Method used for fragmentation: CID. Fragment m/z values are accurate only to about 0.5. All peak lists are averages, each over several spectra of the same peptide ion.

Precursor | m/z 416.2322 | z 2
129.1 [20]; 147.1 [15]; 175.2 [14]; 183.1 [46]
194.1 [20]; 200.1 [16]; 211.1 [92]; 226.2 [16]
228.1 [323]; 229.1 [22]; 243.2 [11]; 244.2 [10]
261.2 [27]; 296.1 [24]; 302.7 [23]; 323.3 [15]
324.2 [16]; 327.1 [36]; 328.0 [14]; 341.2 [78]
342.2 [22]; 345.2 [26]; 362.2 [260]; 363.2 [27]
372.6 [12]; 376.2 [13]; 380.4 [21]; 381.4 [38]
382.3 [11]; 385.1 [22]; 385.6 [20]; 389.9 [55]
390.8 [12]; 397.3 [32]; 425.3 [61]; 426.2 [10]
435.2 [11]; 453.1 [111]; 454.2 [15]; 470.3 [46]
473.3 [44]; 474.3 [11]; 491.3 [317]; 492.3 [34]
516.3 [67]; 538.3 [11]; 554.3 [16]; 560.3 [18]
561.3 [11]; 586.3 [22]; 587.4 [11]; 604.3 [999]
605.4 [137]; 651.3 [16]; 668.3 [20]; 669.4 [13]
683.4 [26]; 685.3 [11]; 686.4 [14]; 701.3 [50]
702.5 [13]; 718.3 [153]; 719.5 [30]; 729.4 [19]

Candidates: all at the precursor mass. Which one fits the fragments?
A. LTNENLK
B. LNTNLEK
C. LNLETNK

LNLETNK (C).

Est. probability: 99%
Annotation:
ion	m/z
y1-H2O	129.1
b2-NH3	211.1
b2	228.1
y2	261.2
y5 2+	302.7
b3	341.2
y3-NH3	345.2
y3	362.2
y3 13C	363.2
b4-NH3	453.1
b4-NH3 13C	454.2
b4	470.3
y4-H2O	473.3
y4-H2O 13C	474.3
y4	491.3
y4 13C	492.3
y5-H2O	586.3
y5-H2O 13C	587.4
y5	604.3
y5 13C	605.4
y6-NH3	701.3
y6	718.3